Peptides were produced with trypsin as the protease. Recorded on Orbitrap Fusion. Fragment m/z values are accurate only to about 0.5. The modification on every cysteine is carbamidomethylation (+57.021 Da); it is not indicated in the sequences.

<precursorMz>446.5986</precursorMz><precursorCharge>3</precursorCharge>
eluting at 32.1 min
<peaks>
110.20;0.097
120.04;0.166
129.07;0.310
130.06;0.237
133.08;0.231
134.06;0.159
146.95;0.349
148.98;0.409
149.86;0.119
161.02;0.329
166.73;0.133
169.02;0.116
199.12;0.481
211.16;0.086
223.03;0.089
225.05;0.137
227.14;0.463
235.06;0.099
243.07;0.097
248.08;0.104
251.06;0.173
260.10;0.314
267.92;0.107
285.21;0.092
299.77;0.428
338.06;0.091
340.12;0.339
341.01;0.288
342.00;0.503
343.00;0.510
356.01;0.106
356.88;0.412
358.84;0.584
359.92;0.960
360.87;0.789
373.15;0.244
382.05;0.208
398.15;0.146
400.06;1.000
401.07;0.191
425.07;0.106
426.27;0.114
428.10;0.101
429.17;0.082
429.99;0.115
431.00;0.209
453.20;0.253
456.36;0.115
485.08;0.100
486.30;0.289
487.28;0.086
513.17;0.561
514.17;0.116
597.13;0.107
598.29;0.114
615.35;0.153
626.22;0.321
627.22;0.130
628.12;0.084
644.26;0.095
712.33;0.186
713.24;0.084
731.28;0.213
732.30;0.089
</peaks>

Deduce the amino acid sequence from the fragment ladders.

The uncharged mass of the precursor at m/z 446.5986 (3+) is 1336.774 Da.

Beginning at water plus a proton (19.018), read the y ions from the C-terminus:
y1 146.95: +127.93 = K/Q
y2 260.10: +113.15 = L/I
y3 373.15: +113.05 = L/I
y4 486.30: +113.15 = L/I
y5 615.35: +129.05 = E
y6 712.33: +96.98 = P
How far from the last y ion to MH+? 625.45 = a gap that this step does not resolve

From the N-terminus, the b series, with one proton (1.007) as its origin:
b? 400.06: +399.05 = a gap that this step does not resolve
b? 513.17: +113.11 = L/I
b? 626.22: +113.05 = L/I

Reading, N- to C-terminus: <gap 399.05>LLPELLL(K/Q) (unresolved stretches are given as masses). Each L may be isoleucine.

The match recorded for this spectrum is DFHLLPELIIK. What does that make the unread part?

399.05 Da is DFH, whose residues add up to 399.154.
Peptide mass: 1336.775 Da (calculated).

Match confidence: 99%
Ions assigned: 400.06 -> b3 | 513.17 -> b4 | 356.88 -> y6++ | 146.95 -> y1 | 626.22 -> b5 | 260.10 -> y2 | 129.07 -> y1-H2O | 486.30 -> y4 | 373.15 -> y3 | 382.05 -> b3-H2O | 401.07 -> b3 iso1 | 712.33 -> y6 | 120.04 -> immonium F | 615.35 -> y5 | 627.22 -> b5 iso1 | 514.17 -> b4 iso1 | 235.06 -> a2 | 243.07 -> y2-NH3 | 487.28 -> y4 iso1 | 713.24 -> y6 iso1